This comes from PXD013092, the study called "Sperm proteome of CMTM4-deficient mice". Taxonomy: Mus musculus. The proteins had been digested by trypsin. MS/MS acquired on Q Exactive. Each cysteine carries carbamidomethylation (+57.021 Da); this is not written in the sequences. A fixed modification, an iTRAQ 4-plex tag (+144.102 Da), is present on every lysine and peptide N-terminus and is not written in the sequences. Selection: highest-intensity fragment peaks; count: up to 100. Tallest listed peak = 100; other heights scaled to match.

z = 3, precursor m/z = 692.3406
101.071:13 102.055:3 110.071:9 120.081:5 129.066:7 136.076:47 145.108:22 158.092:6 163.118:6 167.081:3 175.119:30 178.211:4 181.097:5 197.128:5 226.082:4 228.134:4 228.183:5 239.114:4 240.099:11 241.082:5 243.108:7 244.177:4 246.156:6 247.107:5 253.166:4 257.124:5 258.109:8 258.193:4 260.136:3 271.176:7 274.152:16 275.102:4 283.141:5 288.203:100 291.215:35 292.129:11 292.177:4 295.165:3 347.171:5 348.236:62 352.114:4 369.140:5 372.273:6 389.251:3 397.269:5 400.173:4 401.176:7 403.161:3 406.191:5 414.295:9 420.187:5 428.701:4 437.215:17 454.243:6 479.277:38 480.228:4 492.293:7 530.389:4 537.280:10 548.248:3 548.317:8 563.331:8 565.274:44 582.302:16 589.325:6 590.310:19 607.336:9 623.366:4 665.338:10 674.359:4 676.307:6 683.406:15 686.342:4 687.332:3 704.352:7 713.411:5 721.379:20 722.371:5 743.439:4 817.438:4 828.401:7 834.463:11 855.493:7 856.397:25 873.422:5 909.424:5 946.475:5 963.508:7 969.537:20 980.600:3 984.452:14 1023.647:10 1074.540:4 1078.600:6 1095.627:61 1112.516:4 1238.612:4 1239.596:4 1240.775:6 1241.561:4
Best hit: EYQQYQQELNQMGK [almost certain, 99%]
Formula: C84[13C]6H139N23[15N]2O29S
Mass error: -1.6 ppm
Explained intensity: 45%
Backbone bonds with an ion: 12 of 13
From protein: Cilia- and flagella-associated protein 141 (Cfap141, Q9D9D9)
Protein positions: 81-94
Organism: Mus musculus
Measured neutral mass: 2074.000 Da
Fragment assignments: 291.215 -> y1 +K, 348.236 -> y2 +G, 479.277 -> y3 +M, 607.336 -> y4 +Q, 721.379 -> y5 +N, 834.463 -> y6 +L, 963.508 -> y7 +E, 274.152 -> b1 +E, 437.215 -> b2 +Y, 565.274 -> b3 +Q, 856.397 -> b5 +QY, 984.452 -> b6 +Q, 1112.516 -> b7 +Q, 1241.561 -> b8 +E, 589.325 -> y4-H2O, 590.310 -> y4-NH3, 704.352 -> y5-NH3, 817.438 -> y6-NH3, 946.475 -> y7-NH3, 1074.540 -> y8-NH3, 548.248 -> b3-NH3, 676.307 -> b4-NH3, 246.156 -> a1, 537.280 -> a3, 828.401 -> a5, 686.342 -> precursor-H2O^3, 420.187 -> internal-YQQ, 101.071 -> imm. Q, 102.055 -> imm. E, 136.076 -> imm. Y, 145.108 -> tag ion